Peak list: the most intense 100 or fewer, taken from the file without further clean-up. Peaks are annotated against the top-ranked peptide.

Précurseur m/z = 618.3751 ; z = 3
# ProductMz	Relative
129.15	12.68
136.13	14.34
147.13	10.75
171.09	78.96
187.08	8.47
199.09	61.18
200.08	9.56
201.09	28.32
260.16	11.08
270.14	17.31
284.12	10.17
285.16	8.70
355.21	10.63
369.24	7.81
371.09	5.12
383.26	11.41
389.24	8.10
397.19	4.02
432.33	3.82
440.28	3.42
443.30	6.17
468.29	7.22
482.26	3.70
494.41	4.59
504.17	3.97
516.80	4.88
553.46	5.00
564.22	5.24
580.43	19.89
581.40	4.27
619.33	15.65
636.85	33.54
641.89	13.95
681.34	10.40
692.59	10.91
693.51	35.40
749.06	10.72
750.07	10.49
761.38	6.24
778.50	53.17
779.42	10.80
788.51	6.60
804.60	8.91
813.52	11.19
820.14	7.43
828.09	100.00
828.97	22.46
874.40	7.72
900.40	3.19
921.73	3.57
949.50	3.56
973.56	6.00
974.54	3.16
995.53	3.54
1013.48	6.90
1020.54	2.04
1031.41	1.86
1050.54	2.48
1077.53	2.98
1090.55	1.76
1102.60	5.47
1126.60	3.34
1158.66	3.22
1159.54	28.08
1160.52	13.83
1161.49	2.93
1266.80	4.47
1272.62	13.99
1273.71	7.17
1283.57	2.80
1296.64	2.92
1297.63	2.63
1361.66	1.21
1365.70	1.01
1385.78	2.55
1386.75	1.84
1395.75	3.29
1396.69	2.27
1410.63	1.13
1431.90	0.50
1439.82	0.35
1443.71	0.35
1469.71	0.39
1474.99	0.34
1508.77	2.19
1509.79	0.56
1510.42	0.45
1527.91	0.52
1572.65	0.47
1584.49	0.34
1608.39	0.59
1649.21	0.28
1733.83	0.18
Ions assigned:
- 147.13: y(1) +K
- 260.16: y(2) +L
- 389.24: y(3) +E
- 504.17: y(4) +N[+0.9840]
- 761.38: y(6) +RT
- 874.40: y(7) +I
- 973.56: y(8) +V
- 1102.60: y(9) +E
- 1159.54: y(10) +G
- 580.43: y(10) 2+
- 1272.62: y(11) +L
- 636.85: y(11) 2+
- 1385.78: y(12) +L
- 693.51: y(12) 2+
- 778.50: y(14) 2+ +GL
- 828.09: y(15) 2+ +V
- 199.09: b(2) +VV
- 355.21: b(4) +VG
- 468.29: b(5) +L
- 581.40: b(6) +L
- 129.15: y(1)-H2O
- 371.09: y(3)-H2O
- 788.51: b(15)-H2O 2+
- 171.09: a(2)
- 270.14: a(3)
- 440.28: a(5)
- 553.46: a(6)
- 974.54: y(8) iso1
- 1160.52: y(10) iso1
- 1273.71: y(11) iso1
- 1386.75: y(12) iso1
Peptide call: VVVGLLLGEVIRTN[+0.9840]ELK
Estimated probability: 99%
Bond coverage: 14 of 16
Observed mass: 1852.103 Da
Residues the ladder does not order: R12-T13

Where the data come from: Protease for the digest: trypsin. MS instrument: Orbitrap Fusion | fragmentation: HCD. Fragments were measured at unit resolution, so match them within 0.5 m/z.